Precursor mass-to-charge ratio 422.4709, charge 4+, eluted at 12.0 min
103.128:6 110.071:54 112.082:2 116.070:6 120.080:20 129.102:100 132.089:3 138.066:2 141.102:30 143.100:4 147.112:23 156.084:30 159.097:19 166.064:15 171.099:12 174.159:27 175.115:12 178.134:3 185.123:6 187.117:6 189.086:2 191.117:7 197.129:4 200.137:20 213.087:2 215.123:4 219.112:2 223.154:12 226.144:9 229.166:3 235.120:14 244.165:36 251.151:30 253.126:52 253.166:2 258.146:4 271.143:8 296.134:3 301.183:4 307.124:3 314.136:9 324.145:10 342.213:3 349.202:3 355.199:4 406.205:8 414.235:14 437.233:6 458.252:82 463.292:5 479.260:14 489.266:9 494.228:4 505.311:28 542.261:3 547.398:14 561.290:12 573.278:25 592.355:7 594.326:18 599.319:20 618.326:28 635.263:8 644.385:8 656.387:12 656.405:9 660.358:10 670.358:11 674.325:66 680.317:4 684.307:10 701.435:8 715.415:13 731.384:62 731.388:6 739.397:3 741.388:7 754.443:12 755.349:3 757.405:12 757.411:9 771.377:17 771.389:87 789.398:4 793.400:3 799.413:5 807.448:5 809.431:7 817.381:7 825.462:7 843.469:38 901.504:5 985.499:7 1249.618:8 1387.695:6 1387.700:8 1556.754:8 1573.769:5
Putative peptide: IWHLNEHPVSTEPK - 0.90
Modifications: none
Formula: C77H115N21O22
Monoisotopic mass: 1685.8526 Da
Explained intensity: 20%
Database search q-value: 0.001
Precursor neutral mass: 1685.854 Da
Order taken from the database: L4-E6, S10-E12
Peak identities: 110.071 imm(H) | 129.102 y(1)-H2O | 147.112 y(1) | 244.165 y(2) | 355.199 y(3)-H2O | 437.233 b(3) | 561.290 y(5) | 660.358 y(6) | 739.397 y(7)-H2O | 757.411 y(7) | 793.400 b(6) | 1387.695 y(12) | 1556.754 y(13)-NH3 | 1573.769 y(13)

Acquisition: Cleavage enzyme: trypsin.